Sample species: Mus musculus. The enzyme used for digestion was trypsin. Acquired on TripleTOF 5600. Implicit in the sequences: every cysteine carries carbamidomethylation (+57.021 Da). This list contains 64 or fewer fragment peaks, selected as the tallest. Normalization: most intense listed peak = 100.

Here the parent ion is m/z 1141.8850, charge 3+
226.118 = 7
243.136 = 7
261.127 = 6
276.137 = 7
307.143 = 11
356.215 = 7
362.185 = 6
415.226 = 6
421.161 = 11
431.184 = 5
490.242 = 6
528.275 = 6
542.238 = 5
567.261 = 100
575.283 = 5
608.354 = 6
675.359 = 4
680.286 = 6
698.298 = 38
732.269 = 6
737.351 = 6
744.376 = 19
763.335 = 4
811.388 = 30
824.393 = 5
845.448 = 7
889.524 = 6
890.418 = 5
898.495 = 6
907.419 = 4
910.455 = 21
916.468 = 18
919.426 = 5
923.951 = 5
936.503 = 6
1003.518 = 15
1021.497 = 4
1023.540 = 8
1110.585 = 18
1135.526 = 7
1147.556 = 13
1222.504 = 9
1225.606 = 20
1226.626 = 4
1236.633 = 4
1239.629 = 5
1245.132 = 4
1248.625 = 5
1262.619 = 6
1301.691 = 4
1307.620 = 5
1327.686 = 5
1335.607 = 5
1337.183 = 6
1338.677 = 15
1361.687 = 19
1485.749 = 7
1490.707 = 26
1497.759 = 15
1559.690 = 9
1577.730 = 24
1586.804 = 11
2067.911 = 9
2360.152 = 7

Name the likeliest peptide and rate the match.
LELPQYTASGSDVESPYTFIDSLVLMPYCK
Certainty: 0.99

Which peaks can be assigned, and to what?
226.118 [int(PQ)] | 243.136 [b2] | 261.127 [int(PY)] | 307.143 [y2] | 356.215 [b3] | 567.261 [y4] | 698.298 [y5] | 737.351 [int(PYTFID)] | 811.388 [y6] | 845.448 [b7] | 910.455 [y7] | 916.468 [b8] | 923.951 [y15++] | 1003.518 [b9] | 1023.540 [y8] | 1110.585 [y9] | 1147.556 [b11] | 1225.606 [y10] | 1338.677 [y11] | 1485.749 [y12] | 1490.707 [b14] | 1577.730 [b15] | 1586.804 [y13]

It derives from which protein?
Laminin subunit beta-1 (Lamb1, P02469), residues 682 to 711.